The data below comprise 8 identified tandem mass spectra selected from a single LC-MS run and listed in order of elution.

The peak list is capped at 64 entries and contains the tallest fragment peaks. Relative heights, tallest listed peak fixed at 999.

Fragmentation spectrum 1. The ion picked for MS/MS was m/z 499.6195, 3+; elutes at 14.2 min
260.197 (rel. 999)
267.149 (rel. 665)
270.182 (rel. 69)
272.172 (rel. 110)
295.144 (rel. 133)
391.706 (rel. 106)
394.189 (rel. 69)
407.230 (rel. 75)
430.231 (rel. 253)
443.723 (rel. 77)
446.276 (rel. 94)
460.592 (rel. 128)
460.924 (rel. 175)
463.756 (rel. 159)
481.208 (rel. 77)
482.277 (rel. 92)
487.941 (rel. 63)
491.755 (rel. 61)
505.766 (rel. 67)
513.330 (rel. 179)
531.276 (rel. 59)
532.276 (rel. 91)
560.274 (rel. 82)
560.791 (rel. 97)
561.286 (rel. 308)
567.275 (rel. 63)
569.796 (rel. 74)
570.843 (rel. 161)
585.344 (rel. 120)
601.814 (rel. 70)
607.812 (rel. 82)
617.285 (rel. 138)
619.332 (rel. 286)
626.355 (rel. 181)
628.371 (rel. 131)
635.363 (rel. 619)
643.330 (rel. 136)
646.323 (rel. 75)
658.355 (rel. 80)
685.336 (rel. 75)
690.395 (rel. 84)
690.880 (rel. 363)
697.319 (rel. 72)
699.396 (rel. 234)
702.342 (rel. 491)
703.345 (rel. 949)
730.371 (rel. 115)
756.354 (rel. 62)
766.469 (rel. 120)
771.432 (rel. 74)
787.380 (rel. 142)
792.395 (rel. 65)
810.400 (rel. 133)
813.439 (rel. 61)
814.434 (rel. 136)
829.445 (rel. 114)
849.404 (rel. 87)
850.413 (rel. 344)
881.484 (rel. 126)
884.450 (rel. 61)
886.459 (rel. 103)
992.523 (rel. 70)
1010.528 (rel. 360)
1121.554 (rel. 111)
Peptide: VQEDGKVRPLDIK
Confidence: probable, 90%
Precursor error: +0.6 ppm
Identified fragments:
260.197 (rel. 999) y2
267.149 (rel. 665) ?
270.182 (rel. 69) ?
272.172 (rel. 110) ?
295.144 (rel. 133) ?
391.706 (rel. 106) ?
394.189 (rel. 69) ?
407.230 (rel. 75) ?
430.231 (rel. 253) ?
443.723 (rel. 77) ?
446.276 (rel. 94) ?
460.592 (rel. 128) ?
460.924 (rel. 175) ?
463.756 (rel. 159) ?
481.208 (rel. 77) ?
482.277 (rel. 92) internal-RPLD
487.941 (rel. 63) ?
491.755 (rel. 61) ?
505.766 (rel. 67) ?
513.330 (rel. 179) y9^2
531.276 (rel. 59) ?
532.276 (rel. 91) ?
560.274 (rel. 82) ?
560.791 (rel. 97) ?
561.286 (rel. 308) ?
567.275 (rel. 63) ?
569.796 (rel. 74) ?
570.843 (rel. 161) y10^2
585.344 (rel. 120) ?
601.814 (rel. 70) ?
607.812 (rel. 82) ?
617.285 (rel. 138) ?
619.332 (rel. 286) b11^2
626.355 (rel. 181) y11-H2O^2
628.371 (rel. 131) ?
635.363 (rel. 619) y11^2
643.330 (rel. 136) ?
646.323 (rel. 75) ?
658.355 (rel. 80) ?
685.336 (rel. 75) ?
690.395 (rel. 84) y12-H2O^2
690.880 (rel. 363) y12-NH3^2
697.319 (rel. 72) ?
699.396 (rel. 234) y12^2
702.342 (rel. 491) ?
703.345 (rel. 949) ?
730.371 (rel. 115) ?
756.354 (rel. 62) ?
766.469 (rel. 120) ?
771.432 (rel. 74) ?
787.380 (rel. 142) ?
792.395 (rel. 65) ?
810.400 (rel. 133) ?
813.439 (rel. 61) ?
814.434 (rel. 136) ?
829.445 (rel. 114) ?
849.404 (rel. 87) ?
850.413 (rel. 344) ?
881.484 (rel. 126) ?
884.450 (rel. 61) ?
886.459 (rel. 103) ?
992.523 (rel. 70) b9-NH3
1010.528 (rel. 360) ?
1121.554 (rel. 111) ?

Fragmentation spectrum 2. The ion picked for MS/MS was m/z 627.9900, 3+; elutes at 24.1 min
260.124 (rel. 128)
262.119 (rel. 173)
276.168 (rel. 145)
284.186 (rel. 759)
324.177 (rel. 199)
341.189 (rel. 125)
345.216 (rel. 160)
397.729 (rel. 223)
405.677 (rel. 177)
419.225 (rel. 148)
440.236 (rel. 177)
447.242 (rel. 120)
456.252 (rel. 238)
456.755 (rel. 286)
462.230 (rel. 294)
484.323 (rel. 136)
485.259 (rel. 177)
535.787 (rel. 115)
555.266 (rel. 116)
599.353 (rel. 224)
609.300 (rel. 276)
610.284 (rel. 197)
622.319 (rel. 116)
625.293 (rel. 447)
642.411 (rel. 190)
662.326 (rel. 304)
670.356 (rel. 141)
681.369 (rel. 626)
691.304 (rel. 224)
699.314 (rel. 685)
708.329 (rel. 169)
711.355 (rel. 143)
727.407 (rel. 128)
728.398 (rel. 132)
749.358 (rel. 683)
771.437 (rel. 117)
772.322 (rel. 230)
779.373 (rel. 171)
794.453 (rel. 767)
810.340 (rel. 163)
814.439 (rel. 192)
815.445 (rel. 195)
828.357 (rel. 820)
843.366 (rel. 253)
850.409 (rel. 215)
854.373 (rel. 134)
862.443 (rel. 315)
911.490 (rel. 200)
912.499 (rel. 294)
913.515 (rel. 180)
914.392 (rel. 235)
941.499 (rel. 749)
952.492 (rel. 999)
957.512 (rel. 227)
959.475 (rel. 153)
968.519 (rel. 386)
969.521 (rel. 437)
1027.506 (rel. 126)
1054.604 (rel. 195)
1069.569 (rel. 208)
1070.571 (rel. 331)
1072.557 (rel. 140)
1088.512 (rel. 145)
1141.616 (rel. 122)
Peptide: QRIPADLFLEGSDQHR
Confidence: probable, 90%
Precursor error: -0.6 ppm
Identified fragments:
260.124 (rel. 128) ?
262.119 (rel. 173) ?
276.168 (rel. 145) ?
284.186 (rel. 759) ?
324.177 (rel. 199) ?
341.189 (rel. 125) b6^2
345.216 (rel. 160) ?
397.729 (rel. 223) b7^2
405.677 (rel. 177) y7-H2O^2
419.225 (rel. 148) ?
440.236 (rel. 177) y3
447.242 (rel. 120) ?
456.252 (rel. 238) ?
456.755 (rel. 286) ?
462.230 (rel. 294) ?
484.323 (rel. 136) ?
485.259 (rel. 177) ?
535.787 (rel. 115) ?
555.266 (rel. 116) y4
599.353 (rel. 224) ?
609.300 (rel. 276) ?
610.284 (rel. 197) ?
622.319 (rel. 116) precursor-NH3^3
625.293 (rel. 447) ?
642.411 (rel. 190) ?
662.326 (rel. 304) ?
670.356 (rel. 141) ?
681.369 (rel. 626) b6
691.304 (rel. 224) ?
699.314 (rel. 685) y6
708.329 (rel. 169) ?
711.355 (rel. 143) ?
727.407 (rel. 128) ?
728.398 (rel. 132) ?
749.358 (rel. 683) ?
771.437 (rel. 117) ?
772.322 (rel. 230) ?
779.373 (rel. 171) ?
794.453 (rel. 767) b7
810.340 (rel. 163) y7-H2O
814.439 (rel. 192) ?
815.445 (rel. 195) ?
828.357 (rel. 820) y7
843.366 (rel. 253) ?
850.409 (rel. 215) ?
854.373 (rel. 134) ?
862.443 (rel. 315) ?
911.490 (rel. 200) ?
912.499 (rel. 294) ?
913.515 (rel. 180) ?
914.392 (rel. 235) ?
941.499 (rel. 749) ?
952.492 (rel. 999) ?
957.512 (rel. 227) ?
959.475 (rel. 153) ?
968.519 (rel. 386) ?
969.521 (rel. 437) ?
1027.506 (rel. 126) ?
1054.604 (rel. 195) b9
1069.569 (rel. 208) ?
1070.571 (rel. 331) ?
1072.557 (rel. 140) ?
1088.512 (rel. 145) y9
1141.616 (rel. 122) ?

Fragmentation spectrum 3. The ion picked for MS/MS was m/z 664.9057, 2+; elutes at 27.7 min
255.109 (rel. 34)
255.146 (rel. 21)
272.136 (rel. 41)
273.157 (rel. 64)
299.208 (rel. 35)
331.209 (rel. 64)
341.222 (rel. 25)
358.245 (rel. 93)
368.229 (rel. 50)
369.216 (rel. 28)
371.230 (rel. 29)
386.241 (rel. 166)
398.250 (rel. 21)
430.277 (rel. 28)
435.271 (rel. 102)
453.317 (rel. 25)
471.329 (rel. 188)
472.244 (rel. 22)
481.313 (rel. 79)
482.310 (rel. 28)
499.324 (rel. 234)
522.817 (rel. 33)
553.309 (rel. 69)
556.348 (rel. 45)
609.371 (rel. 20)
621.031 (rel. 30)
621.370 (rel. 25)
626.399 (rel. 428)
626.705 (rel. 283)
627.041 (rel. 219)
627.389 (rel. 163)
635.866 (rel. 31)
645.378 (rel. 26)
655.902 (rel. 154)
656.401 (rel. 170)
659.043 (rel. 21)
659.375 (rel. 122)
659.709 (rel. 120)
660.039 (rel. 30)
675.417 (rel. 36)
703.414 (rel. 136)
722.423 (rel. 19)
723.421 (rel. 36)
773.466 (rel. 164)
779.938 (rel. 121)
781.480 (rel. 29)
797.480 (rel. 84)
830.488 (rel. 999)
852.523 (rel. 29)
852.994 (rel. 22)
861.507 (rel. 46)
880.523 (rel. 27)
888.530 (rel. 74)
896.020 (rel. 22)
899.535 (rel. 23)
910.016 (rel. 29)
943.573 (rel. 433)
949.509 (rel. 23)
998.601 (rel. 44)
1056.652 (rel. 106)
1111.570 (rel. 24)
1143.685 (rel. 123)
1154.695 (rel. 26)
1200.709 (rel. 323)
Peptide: KGSLIGFPVVGVR
Confidence: confident, 99%
Precursor error: -0.6 ppm
Identified fragments:
255.109 (rel. 34) ?
255.146 (rel. 21) b3-H2O
272.136 (rel. 41) ?
273.157 (rel. 64) b3
299.208 (rel. 35) ?
331.209 (rel. 64) y3
341.222 (rel. 25) ?
358.245 (rel. 93) a4
368.229 (rel. 50) b4-H2O
369.216 (rel. 28) b4-NH3
371.230 (rel. 29) internal-GSLI
386.241 (rel. 166) b4
398.250 (rel. 21) ?
430.277 (rel. 28) y4
435.271 (rel. 102) ?
453.317 (rel. 25) ?
471.329 (rel. 188) a5
472.244 (rel. 22) ?
481.313 (rel. 79) b5-H2O
482.310 (rel. 28) ?
499.324 (rel. 234) b5
522.817 (rel. 33) ?
553.309 (rel. 69) ?
556.348 (rel. 45) b6
609.371 (rel. 20) y6-NH3
621.031 (rel. 30) ?
621.370 (rel. 25) ?
626.399 (rel. 428) y6
626.705 (rel. 283) ?
627.041 (rel. 219) ?
627.389 (rel. 163) ?
635.866 (rel. 31) ?
645.378 (rel. 26) ?
655.902 (rel. 154) precursor-H2O^2
656.401 (rel. 170) precursor-H2O^2 iso1
659.043 (rel. 21) ?
659.375 (rel. 122) ?
659.709 (rel. 120) ?
660.039 (rel. 30) ?
675.417 (rel. 36) a7
703.414 (rel. 136) b7
722.423 (rel. 19) ?
723.421 (rel. 36) ?
773.466 (rel. 164) y7
779.938 (rel. 121) ?
781.480 (rel. 29) ?
797.480 (rel. 84) ?
830.488 (rel. 999) y8
852.523 (rel. 29) ?
852.994 (rel. 22) ?
861.507 (rel. 46) ?
880.523 (rel. 27) ?
888.530 (rel. 74) ?
896.020 (rel. 22) ?
899.535 (rel. 23) b9
910.016 (rel. 29) ?
943.573 (rel. 433) y9
949.509 (rel. 23) ?
998.601 (rel. 44) b10
1056.652 (rel. 106) y10
1111.570 (rel. 24) ?
1143.685 (rel. 123) y11
1154.695 (rel. 26) b12
1200.709 (rel. 323) y12

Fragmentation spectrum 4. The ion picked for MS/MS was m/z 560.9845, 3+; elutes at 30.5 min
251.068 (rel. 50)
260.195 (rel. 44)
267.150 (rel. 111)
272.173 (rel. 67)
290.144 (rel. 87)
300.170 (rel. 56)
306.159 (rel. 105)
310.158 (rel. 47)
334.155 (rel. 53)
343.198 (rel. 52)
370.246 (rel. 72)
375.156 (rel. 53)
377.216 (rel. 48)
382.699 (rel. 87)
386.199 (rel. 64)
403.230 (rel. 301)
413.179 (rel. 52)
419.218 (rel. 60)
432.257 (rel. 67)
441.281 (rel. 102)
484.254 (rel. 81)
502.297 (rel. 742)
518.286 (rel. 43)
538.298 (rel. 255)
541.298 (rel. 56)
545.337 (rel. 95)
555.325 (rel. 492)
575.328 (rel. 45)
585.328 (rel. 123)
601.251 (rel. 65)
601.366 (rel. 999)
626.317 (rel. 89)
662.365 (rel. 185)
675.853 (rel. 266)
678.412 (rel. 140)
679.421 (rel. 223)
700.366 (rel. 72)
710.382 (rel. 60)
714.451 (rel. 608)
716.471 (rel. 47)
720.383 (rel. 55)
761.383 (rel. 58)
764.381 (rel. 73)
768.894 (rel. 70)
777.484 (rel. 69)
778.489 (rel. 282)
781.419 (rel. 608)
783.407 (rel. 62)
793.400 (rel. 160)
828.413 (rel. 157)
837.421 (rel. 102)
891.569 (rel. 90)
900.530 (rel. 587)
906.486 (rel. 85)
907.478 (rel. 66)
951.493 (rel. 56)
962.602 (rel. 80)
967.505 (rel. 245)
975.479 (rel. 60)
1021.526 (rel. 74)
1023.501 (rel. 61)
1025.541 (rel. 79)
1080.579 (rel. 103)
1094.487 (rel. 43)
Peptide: KAVAANPEWLVVLDR
Confidence: confident, 99%
Precursor error: -2.5 ppm
Identified fragments:
251.068 (rel. 50) ?
260.195 (rel. 44) ?
267.150 (rel. 111) ?
272.173 (rel. 67) internal-WL-CO
290.144 (rel. 87) y2
300.170 (rel. 56) internal-WL
306.159 (rel. 105) ?
310.158 (rel. 47) ?
334.155 (rel. 53) ?
343.198 (rel. 52) ?
370.246 (rel. 72) b4
375.156 (rel. 53) ?
377.216 (rel. 48) ?
382.699 (rel. 87) b8-NH3^2
386.199 (rel. 64) y3-NH3
403.230 (rel. 301) y3
413.179 (rel. 52) internal-PEW
419.218 (rel. 60) ?
432.257 (rel. 67) ?
441.281 (rel. 102) b5
484.254 (rel. 81) b9^2
502.297 (rel. 742) y4
518.286 (rel. 43) y14^3
538.298 (rel. 255) b6-NH3
541.298 (rel. 56) ?
545.337 (rel. 95) ?
555.325 (rel. 492) b6
575.328 (rel. 45) ?
585.328 (rel. 123) ?
601.251 (rel. 65) ?
601.366 (rel. 999) y5
626.317 (rel. 89) ?
662.365 (rel. 185) ?
675.853 (rel. 266) ?
678.412 (rel. 140) ?
679.421 (rel. 223) ?
700.366 (rel. 72) ?
710.382 (rel. 60) ?
714.451 (rel. 608) y6
716.471 (rel. 47) ?
720.383 (rel. 55) ?
761.383 (rel. 58) ?
764.381 (rel. 73) ?
768.894 (rel. 70) ?
777.484 (rel. 69) ?
778.489 (rel. 282) ?
781.419 (rel. 608) b8
783.407 (rel. 62) ?
793.400 (rel. 160) ?
828.413 (rel. 157) ?
837.421 (rel. 102) ?
891.569 (rel. 90) ?
900.530 (rel. 587) y7
906.486 (rel. 85) ?
907.478 (rel. 66) ?
951.493 (rel. 56) ?
962.602 (rel. 80) ?
967.505 (rel. 245) b9
975.479 (rel. 60) ?
1021.526 (rel. 74) ?
1023.501 (rel. 61) ?
1025.541 (rel. 79) ?
1080.579 (rel. 103) b10
1094.487 (rel. 43) ?

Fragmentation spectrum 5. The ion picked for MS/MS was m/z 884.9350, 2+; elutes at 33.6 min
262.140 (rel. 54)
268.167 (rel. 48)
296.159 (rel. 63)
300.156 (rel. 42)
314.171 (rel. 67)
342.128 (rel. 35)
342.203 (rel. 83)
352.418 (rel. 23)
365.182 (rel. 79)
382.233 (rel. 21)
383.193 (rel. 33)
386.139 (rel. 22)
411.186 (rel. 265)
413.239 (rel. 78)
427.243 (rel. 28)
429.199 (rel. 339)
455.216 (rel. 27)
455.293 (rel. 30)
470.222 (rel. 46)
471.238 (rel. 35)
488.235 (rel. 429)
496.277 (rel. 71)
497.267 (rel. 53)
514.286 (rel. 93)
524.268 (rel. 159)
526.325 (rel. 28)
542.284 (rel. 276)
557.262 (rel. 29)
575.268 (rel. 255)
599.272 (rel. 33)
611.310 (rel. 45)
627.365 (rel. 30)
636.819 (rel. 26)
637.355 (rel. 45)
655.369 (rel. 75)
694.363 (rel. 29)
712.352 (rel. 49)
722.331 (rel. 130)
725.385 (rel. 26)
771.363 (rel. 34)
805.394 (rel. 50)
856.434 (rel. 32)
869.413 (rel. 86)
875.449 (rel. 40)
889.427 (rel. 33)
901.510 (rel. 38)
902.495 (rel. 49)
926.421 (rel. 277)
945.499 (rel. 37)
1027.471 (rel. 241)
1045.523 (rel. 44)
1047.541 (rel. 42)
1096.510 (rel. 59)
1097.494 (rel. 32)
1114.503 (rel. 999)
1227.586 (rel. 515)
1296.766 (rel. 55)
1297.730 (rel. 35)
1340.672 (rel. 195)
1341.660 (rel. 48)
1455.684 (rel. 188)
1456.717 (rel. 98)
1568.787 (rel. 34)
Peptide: EALDLISTGFFSPEDK
Confidence: confident, 99%
Precursor error: -0.7 ppm
Identified fragments:
262.140 (rel. 54) y2
268.167 (rel. 48) ?
296.159 (rel. 63) b3-H2O
300.156 (rel. 42) internal-ALD
314.171 (rel. 67) b3
342.128 (rel. 35) internal-PED
342.203 (rel. 83) internal-LDL
352.418 (rel. 23) ?
365.182 (rel. 79) ?
382.233 (rel. 21) ?
383.193 (rel. 33) ?
386.139 (rel. 22) ?
411.186 (rel. 265) b4-H2O
413.239 (rel. 78) internal-ALDL
427.243 (rel. 28) ?
429.199 (rel. 339) b4
455.216 (rel. 27) ?
455.293 (rel. 30) ?
470.222 (rel. 46) y4-H2O
471.238 (rel. 35) ?
488.235 (rel. 429) y4
496.277 (rel. 71) ?
497.267 (rel. 53) ?
514.286 (rel. 93) a5
524.268 (rel. 159) b5-H2O
526.325 (rel. 28) ?
542.284 (rel. 276) b5
557.262 (rel. 29) y5-H2O
575.268 (rel. 255) y5
599.272 (rel. 33) ?
611.310 (rel. 45) ?
627.365 (rel. 30) ?
636.819 (rel. 26) ?
637.355 (rel. 45) b6-H2O
655.369 (rel. 75) b6
694.363 (rel. 29) ?
712.352 (rel. 49) ?
722.331 (rel. 130) y6
725.385 (rel. 26) ?
771.363 (rel. 34) ?
805.394 (rel. 50) ?
856.434 (rel. 32) ?
869.413 (rel. 86) y7
875.449 (rel. 40) ?
889.427 (rel. 33) ?
901.510 (rel. 38) ?
902.495 (rel. 49) ?
926.421 (rel. 277) y8
945.499 (rel. 37) ?
1027.471 (rel. 241) y9
1045.523 (rel. 44) ?
1047.541 (rel. 42) b10
1096.510 (rel. 59) y10-H2O
1097.494 (rel. 32) y10-NH3
1114.503 (rel. 999) y10
1227.586 (rel. 515) y11
1296.766 (rel. 55) ?
1297.730 (rel. 35) ?
1340.672 (rel. 195) y12
1341.660 (rel. 48) ?
1455.684 (rel. 188) y13
1456.717 (rel. 98) ?
1568.787 (rel. 34) y14

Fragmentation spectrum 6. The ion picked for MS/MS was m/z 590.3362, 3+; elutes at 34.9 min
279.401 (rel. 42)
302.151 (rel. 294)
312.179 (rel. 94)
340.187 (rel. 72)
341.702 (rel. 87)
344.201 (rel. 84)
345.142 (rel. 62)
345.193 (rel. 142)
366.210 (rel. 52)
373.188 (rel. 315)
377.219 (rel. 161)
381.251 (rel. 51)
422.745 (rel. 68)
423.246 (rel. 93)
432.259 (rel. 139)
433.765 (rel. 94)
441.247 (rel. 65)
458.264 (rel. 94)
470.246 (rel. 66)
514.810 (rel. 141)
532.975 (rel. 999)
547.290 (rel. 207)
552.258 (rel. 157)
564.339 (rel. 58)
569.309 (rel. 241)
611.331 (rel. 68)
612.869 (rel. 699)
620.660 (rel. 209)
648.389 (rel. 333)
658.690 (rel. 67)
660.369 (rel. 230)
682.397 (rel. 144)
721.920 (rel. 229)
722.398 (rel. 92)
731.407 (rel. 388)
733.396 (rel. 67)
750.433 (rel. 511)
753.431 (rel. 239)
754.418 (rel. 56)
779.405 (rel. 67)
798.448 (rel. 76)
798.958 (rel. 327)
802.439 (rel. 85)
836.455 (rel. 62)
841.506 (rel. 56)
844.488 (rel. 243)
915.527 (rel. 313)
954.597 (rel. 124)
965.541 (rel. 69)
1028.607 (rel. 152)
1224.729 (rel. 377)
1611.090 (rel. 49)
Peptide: TAPGFAPVLALALDKER
Confidence: confident, 99%
Precursor error: -0.9 ppm
Identified fragments:
279.401 (rel. 42) ?
302.151 (rel. 294) internal-PGF
312.179 (rel. 94) ?
340.187 (rel. 72) ?
341.702 (rel. 87) ?
344.201 (rel. 84) ?
345.142 (rel. 62) ?
345.193 (rel. 142) ?
366.210 (rel. 52) y6^2
373.188 (rel. 315) internal-APGF
377.219 (rel. 161) ?
381.251 (rel. 51) internal-APVL
422.745 (rel. 68) y7^2
423.246 (rel. 93) ?
432.259 (rel. 139) y3
433.765 (rel. 94) ?
441.247 (rel. 65) ?
458.264 (rel. 94) y8^2
470.246 (rel. 66) ?
514.810 (rel. 141) y9^2
532.975 (rel. 999) y15^3
547.290 (rel. 207) y4
552.258 (rel. 157) ?
564.339 (rel. 58) y10^2
569.309 (rel. 241) internal-PGFAPV
611.331 (rel. 68) ?
612.869 (rel. 699) y11^2
620.660 (rel. 209) ?
648.389 (rel. 333) y12^2
658.690 (rel. 67) ?
660.369 (rel. 230) y5
682.397 (rel. 144) ?
721.920 (rel. 229) y13^2
722.398 (rel. 92) ?
731.407 (rel. 388) y6
733.396 (rel. 67) ?
750.433 (rel. 511) y14^2
753.431 (rel. 239) ?
754.418 (rel. 56) ?
779.405 (rel. 67) ?
798.448 (rel. 76) ?
798.958 (rel. 327) y15^2
802.439 (rel. 85) ?
836.455 (rel. 62) b9-H2O
841.506 (rel. 56) ?
844.488 (rel. 243) y7
915.527 (rel. 313) y8
954.597 (rel. 124) ?
965.541 (rel. 69) ?
1028.607 (rel. 152) y9
1224.729 (rel. 377) y11
1611.090 (rel. 49) ?

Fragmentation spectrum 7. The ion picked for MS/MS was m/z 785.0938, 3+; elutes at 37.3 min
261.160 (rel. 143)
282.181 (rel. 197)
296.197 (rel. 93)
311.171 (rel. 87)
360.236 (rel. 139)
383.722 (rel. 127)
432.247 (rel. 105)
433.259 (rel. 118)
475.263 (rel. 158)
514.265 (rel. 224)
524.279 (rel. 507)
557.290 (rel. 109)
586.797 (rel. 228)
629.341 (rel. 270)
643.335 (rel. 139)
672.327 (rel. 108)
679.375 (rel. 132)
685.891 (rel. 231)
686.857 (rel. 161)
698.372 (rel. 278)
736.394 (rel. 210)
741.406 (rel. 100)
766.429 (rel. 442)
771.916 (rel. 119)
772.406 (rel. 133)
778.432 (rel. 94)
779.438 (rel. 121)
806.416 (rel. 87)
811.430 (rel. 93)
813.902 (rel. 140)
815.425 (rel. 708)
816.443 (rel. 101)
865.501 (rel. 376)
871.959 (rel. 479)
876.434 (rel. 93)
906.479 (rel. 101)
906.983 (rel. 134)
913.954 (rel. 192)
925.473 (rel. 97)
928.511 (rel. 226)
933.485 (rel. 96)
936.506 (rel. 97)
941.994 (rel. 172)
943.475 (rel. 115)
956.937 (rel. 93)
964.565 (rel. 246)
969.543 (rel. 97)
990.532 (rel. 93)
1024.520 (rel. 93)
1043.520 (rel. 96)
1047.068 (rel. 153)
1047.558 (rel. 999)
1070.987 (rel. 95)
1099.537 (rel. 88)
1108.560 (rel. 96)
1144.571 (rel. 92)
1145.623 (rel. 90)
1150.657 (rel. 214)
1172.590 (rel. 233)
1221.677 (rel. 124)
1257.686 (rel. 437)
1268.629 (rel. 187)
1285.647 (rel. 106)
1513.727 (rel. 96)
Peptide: LFPIATTESATAWVVGLNHVAR
Confidence: probable, 90%
Precursor error: +0.2 ppm
Identified fragments:
261.160 (rel. 143) b2
282.181 (rel. 197) ?
296.197 (rel. 93) ?
311.171 (rel. 87) ?
360.236 (rel. 139) ?
383.722 (rel. 127) y7^2
432.247 (rel. 105) ?
433.259 (rel. 118) y8^2
475.263 (rel. 158) ?
514.265 (rel. 224) ?
524.279 (rel. 507) ?
557.290 (rel. 109) ?
586.797 (rel. 228) ?
629.341 (rel. 270) ?
643.335 (rel. 139) ?
672.327 (rel. 108) ?
679.375 (rel. 132) ?
685.891 (rel. 231) ?
686.857 (rel. 161) ?
698.372 (rel. 278) ?
736.394 (rel. 210) ?
741.406 (rel. 100) ?
766.429 (rel. 442) y7
771.916 (rel. 119) ?
772.406 (rel. 133) ?
778.432 (rel. 94) ?
779.438 (rel. 121) ?
806.416 (rel. 87) ?
811.430 (rel. 93) ?
813.902 (rel. 140) ?
815.425 (rel. 708) ?
816.443 (rel. 101) ?
865.501 (rel. 376) y8
871.959 (rel. 479) ?
876.434 (rel. 93) ?
906.479 (rel. 101) y17^2
906.983 (rel. 134) y17^2 iso1
913.954 (rel. 192) ?
925.473 (rel. 97) ?
928.511 (rel. 226) ?
933.485 (rel. 96) y18-NH3^2
936.506 (rel. 97) ?
941.994 (rel. 172) y18^2
943.475 (rel. 115) ?
956.937 (rel. 93) ?
964.565 (rel. 246) y9
969.543 (rel. 97) ?
990.532 (rel. 93) ?
1024.520 (rel. 93) ?
1043.520 (rel. 96) ?
1047.068 (rel. 153) y20^2
1047.558 (rel. 999) ?
1070.987 (rel. 95) ?
1099.537 (rel. 88) ?
1108.560 (rel. 96) ?
1144.571 (rel. 92) ?
1145.623 (rel. 90) ?
1150.657 (rel. 214) y10
1172.590 (rel. 233) ?
1221.677 (rel. 124) y11
1257.686 (rel. 437) ?
1268.629 (rel. 187) ?
1285.647 (rel. 106) ?
1513.727 (rel. 96) ?

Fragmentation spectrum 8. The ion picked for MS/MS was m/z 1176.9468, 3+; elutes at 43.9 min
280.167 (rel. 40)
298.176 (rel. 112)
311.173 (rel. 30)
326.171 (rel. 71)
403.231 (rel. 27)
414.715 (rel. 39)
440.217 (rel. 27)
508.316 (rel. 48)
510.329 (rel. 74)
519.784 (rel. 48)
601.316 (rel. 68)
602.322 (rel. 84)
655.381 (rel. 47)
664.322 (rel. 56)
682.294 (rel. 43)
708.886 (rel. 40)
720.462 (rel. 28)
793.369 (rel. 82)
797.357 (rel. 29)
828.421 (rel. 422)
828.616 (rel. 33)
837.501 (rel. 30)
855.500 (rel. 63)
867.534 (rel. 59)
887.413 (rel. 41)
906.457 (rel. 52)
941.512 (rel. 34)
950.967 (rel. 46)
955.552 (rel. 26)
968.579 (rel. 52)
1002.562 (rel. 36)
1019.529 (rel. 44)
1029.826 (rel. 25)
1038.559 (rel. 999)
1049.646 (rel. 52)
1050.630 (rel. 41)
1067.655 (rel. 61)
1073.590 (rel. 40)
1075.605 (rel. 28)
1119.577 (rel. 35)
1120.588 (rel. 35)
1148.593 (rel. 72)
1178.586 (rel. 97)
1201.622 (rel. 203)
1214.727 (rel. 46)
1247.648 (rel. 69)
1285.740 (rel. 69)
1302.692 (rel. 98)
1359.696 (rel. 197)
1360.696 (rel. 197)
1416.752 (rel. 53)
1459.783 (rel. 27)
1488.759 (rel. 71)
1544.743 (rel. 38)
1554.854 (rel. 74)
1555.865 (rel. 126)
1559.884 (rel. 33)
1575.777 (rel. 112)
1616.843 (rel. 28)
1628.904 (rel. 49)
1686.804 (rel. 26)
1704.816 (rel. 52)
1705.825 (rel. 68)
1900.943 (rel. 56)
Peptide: VLPLSPLFTVFATQNPVESEGTYPLPEAQLDR
Confidence: confident, 99%
Precursor error: -0.1 ppm
Identified fragments:
280.167 (rel. 40) internal-PLS-H2O
298.176 (rel. 112) internal-PLS
311.173 (rel. 30) internal-NPV
326.171 (rel. 71) internal-PVE
403.231 (rel. 27) y3
414.715 (rel. 39) y7^2
440.217 (rel. 27) internal-NPVE
508.316 (rel. 48) internal-PLSPL
510.329 (rel. 74) b5
519.784 (rel. 48) y9^2
601.316 (rel. 68) y10^2
602.322 (rel. 84) y5
655.381 (rel. 47) internal-PLSPLF
664.322 (rel. 56) ?
682.294 (rel. 43) ?
708.886 (rel. 40) ?
720.462 (rel. 28) b7
793.369 (rel. 82) ?
797.357 (rel. 29) ?
828.421 (rel. 422) y7
828.616 (rel. 33) ?
837.501 (rel. 30) ?
855.500 (rel. 63) ?
867.534 (rel. 59) b8
887.413 (rel. 41) ?
906.457 (rel. 52) ?
941.512 (rel. 34) y8
950.967 (rel. 46) y17^2
955.552 (rel. 26) ?
968.579 (rel. 52) b9
1002.562 (rel. 36) ?
1019.529 (rel. 44) ?
1029.826 (rel. 25) ?
1038.559 (rel. 999) y9
1049.646 (rel. 52) b10-H2O
1050.630 (rel. 41) ?
1067.655 (rel. 61) b10
1073.590 (rel. 40) ?
1075.605 (rel. 28) ?
1119.577 (rel. 35) ?
1120.588 (rel. 35) ?
1148.593 (rel. 72) ?
1178.586 (rel. 97) ?
1201.622 (rel. 203) y10
1214.727 (rel. 46) b11
1247.648 (rel. 69) ?
1285.740 (rel. 69) b12
1302.692 (rel. 98) y11
1359.696 (rel. 197) y12
1360.696 (rel. 197) y12 iso1
1416.752 (rel. 53) ?
1459.783 (rel. 27) ?
1488.759 (rel. 71) y13
1544.743 (rel. 38) y28-H2O^2
1554.854 (rel. 74) ?
1555.865 (rel. 126) ?
1559.884 (rel. 33) ?
1575.777 (rel. 112) y14
1616.843 (rel. 28) ?
1628.904 (rel. 49) b15
1686.804 (rel. 26) y15-H2O
1704.816 (rel. 52) y15
1705.825 (rel. 68) y15 iso1
1900.943 (rel. 56) y17

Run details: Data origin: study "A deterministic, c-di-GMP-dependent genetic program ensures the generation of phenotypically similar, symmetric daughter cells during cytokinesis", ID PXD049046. Taxonomy: Myxococcus xanthus. Cells with biotin 100 µM and cephalexin 35 µg/ml for 4 h; RIPA lysis, streptavidin bead enrichment, on-bead trypsin digest, C18 desalting; nanoLC C18 40 min gradient, Orbitrap Exploris 480, data-dependent acquisition. The proteins underwent trypsin digestion. The fragmentation method was HCD, and the measurements were made on Orbitrap Exploris 480.